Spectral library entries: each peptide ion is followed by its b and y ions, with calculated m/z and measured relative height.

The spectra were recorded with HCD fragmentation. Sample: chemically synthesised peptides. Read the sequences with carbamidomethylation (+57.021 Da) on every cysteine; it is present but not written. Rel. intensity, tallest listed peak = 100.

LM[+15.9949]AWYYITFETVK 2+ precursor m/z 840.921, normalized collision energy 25
147.113 4 y1
246.181 2 y2
261.127 57 b2
332.164 52 b3
347.229 7 y3
476.271 6 y4
518.243 24 b4
623.340 10 y5
681.307 18 b5
724.388 30 y6
784.379 12 y12^2
837.472 31 y7
844.370 9 b6
957.454 7 b7
1000.535 71 y8
1058.502 1 b8
1163.598 98 y9
1205.570 1 b9
1334.613 1 b10
1349.678 48 y10
1420.715 100 y11
1567.750 1 y12

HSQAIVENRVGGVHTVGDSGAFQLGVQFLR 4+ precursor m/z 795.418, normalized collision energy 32
175.119 15 y1
225.098 24 b2
288.203 5 y2
353.157 5 b3
416.756 3 y7^2
424.194 6 b4
435.271 14 y3
495.595 13 b14^3
518.270 2 b9^2
529.278 18 b15^3
537.278 5 b5
562.301 5 b16^3
563.330 27 y4
567.804 2 b10^2
581.308 6 b17^3
596.315 2 b11^2
619.650 21 b18^3
624.826 5 b12^2
636.346 4 b6
648.661 9 b19^3
662.398 7 y5
667.668 36 b20^3
674.360 19 b13^2
682.357 15 y20^3
691.347 37 b21^3
719.420 100 y6
740.370 15 b22^3
742.889 12 b14^2
765.389 7 b7
783.056 13 b23^3
793.413 6 b15^2
832.504 54 y7
842.948 4 b16^2
871.458 3 b17^2
915.467 3 b27^3
928.972 6 b18^2
960.562 26 y8
972.488 4 b19^2
1000.998 5 b20^2
1014.535 3 y29^3
1023.032 7 y20^2
1036.517 16 b21^2
1107.631 16 y9
1110.051 6 b22^2
1174.081 4 b23^2
1178.668 3 y10
1235.690 6 y11
1322.722 6 y12
1347.713 3 b13
1494.770 8 y14

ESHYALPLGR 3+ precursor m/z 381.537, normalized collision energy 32
175.119 18 y1
221.642 29 y4^2
232.140 25 y2
345.224 50 y3
354.141 25 b3
442.277 100 y4
517.204 19 b4
555.361 2 y5
588.241 27 b5
701.325 5 b6

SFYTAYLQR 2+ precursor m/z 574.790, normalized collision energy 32
175.119 13 y1
235.108 44 b2
303.178 8 y2
376.208 1 y6^2
398.171 6 b3
416.262 15 y3
457.740 1 y7^2
499.219 4 b4
570.256 1 b5
579.325 45 y4
650.362 64 y5
751.410 98 y6
914.473 100 y7
1061.542 1 y8